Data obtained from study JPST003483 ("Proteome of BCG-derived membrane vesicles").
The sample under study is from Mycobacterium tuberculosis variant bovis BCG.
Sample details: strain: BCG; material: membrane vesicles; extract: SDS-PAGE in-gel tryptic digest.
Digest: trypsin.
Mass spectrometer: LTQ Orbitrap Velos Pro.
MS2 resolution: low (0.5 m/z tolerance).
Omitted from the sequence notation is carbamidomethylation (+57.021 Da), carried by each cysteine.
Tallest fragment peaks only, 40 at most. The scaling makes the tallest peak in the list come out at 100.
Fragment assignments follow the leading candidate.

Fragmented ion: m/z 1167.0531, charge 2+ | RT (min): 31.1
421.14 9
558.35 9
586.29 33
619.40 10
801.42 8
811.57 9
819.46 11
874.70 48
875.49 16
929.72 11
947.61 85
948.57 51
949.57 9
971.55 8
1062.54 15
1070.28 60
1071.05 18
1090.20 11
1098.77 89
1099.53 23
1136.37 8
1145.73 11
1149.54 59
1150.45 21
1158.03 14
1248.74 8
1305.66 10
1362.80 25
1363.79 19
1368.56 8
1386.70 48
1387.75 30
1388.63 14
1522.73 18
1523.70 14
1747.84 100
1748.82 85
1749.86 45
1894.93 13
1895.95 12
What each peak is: y16 at 1747.84 | y20^2 at 1098.77 | y8 at 947.61 | y16 M+1 at 1748.82 | y19^2 at 1070.28 | y10 at 1149.54 | y8 M+1 at 948.57 | y16^2 at 874.70 | b13 at 1386.70 | b5 at 586.29 | b13 M+1 at 1387.75 | y13 at 1362.80 | y10 M+1 at 1150.45 | y13 M+1 at 1363.79 | y14 at 1522.73 | y9 at 1062.54 | precursor-H2O^2 at 1158.03 | y14 M+1 at 1523.70 | y17 at 1894.93 | y17 M+1 at 1895.95 | y7 at 819.46 | y5 at 619.40 | y12 at 1305.66 | a5 at 558.35 | b7 at 811.57 | b4-H2O at 421.14 | b13-H2O at 1368.56 | y11 at 1248.74 | b8 at 971.55 | y7-H2O at 801.42
Leading candidate: HGPFFPQCGGVSDQTVTELTR (99%)
Modified residues: only the fixed ones; Precursor error: +0.4 ppm; Explained intensity: 85%; Cleavages seen: 13 of 20; Protein: Putative lipoprotein LprB (lprB, P9WK53); Protein positions: 48-68; Measured neutral mass: 2332.092 Da